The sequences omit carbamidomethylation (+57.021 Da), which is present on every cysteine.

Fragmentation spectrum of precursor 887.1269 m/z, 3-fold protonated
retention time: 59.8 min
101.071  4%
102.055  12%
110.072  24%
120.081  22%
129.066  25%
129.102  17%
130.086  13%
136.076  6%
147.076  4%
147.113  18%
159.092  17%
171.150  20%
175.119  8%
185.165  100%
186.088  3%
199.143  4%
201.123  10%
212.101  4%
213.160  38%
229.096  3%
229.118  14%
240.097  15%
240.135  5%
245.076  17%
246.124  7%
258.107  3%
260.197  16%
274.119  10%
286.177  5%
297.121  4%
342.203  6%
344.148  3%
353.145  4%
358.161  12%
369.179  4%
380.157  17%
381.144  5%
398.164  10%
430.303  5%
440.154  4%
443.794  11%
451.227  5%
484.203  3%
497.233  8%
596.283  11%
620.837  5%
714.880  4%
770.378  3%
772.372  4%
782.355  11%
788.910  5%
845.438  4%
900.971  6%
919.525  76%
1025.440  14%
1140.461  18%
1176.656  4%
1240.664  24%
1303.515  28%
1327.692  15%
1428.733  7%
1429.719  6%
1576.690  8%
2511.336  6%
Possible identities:
- IVEQGTVDELFTSPSHPYTQGLIK - 0.90
Modifications: none | Molecular formula: C120H187N29O39 | Calculated mass: 2658.3541 Da | Error: +1.8 ppm | Matched intensity: 61% | Bonds covered: 9 of 23 | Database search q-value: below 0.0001 | Protein match: ABC transporter ATP-binding protein (oppD, A0A0B7GUI8) | Position in protein: 240-263 | Order taken from the database: I1-V2, Q4-F11, P14-H16, P17-Q20, G21-L22
Fragment annotation: imm Q at 101.071; imm E at 102.055; imm H at 110.072; imm F at 120.081; y(1)-H2O at 129.102; y(1)-NH3 at 130.086; imm Y at 136.076; y(1) at 147.113; a(2) at 185.165; internal QG at 186.088; internal TV at 201.123; b(2) at 213.160; internal VE at 229.118; internal EQ-H2O at 240.097; internal DE at 245.076; internal EQ at 258.107; y(2) at 260.197; b(3) at 342.203; internal DEL at 358.161; y(4) at 430.303; y(11)++ at 620.837; y(13)++ at 714.880; y(16)-NH3++ at 900.971; y(8) at 919.525; y(11) at 1240.664; y(12) at 1327.692; y(13) at 1428.733

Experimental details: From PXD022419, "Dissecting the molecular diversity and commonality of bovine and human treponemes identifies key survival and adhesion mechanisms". Experimental condition: material: cell pellet. Protein digestion was performed with trypsin. Acquisition instrument: Q Exactive.